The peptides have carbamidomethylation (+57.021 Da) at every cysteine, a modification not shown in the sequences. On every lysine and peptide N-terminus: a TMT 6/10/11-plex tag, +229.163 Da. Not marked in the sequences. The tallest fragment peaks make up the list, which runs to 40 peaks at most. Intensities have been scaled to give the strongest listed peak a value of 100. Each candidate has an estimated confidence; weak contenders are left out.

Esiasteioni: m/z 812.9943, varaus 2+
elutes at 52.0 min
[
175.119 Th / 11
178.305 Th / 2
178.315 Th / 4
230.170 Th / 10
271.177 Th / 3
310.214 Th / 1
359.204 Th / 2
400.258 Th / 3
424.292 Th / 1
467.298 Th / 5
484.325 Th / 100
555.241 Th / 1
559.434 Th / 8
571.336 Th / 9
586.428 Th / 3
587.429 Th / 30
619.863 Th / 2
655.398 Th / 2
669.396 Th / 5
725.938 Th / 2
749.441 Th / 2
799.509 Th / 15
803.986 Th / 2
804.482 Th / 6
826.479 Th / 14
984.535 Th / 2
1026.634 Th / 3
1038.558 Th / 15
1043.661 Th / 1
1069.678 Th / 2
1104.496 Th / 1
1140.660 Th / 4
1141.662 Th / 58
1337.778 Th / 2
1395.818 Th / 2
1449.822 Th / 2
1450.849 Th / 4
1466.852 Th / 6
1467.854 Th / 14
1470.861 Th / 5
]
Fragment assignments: 175.12 (y1 +R); 484.33 (y4 +PVL); 826.48 (y7 +LND); 1038.56 (y9 +PD); 587.43 (b1 +K); 799.51 (b3 +PD); 1026.63 (b5 +LN); 1141.66 (b6 +D); 571.34 (b6^2); 619.86 (b7^2 +P); 1337.78 (b8 +V); 669.40 (b8^2); 725.94 (b9^2 +L); 271.18 (y2-NH3); 467.30 (y4-NH3); 559.43 (a1); 803.99 (p-H2O^2); 804.48 (p-NH3^2); 310.21 (internal PVL); 555.24 (internal PDLND); 230.17 (intact tag)
First choice: KPDLNDPVLR (firm)
PTMs: only the fixed ones; Elemental formula: C67[13C]8H127N17[15N]2O20; Error: +1.6 ppm; Matched intensity: 83%; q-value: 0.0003; Protein: Cytochrome b6-f complex subunit 4 (petD, P56774); Location: 6-15; Order not fixed by the main ion series: P2-D3, L4-N5

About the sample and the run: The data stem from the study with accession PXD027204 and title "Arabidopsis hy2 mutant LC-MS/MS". The origin of the sample is Arabidopsis thaliana. Sample conditions: strain: Col-4; material: seedlings; genotype: wild type; medium: half-strength Murashige and Skoog, 1% sucrose, agar; fraction: 5. The protease used was trypsin. MS instrument: Orbitrap Fusion Lumos | fragmentation: HCD.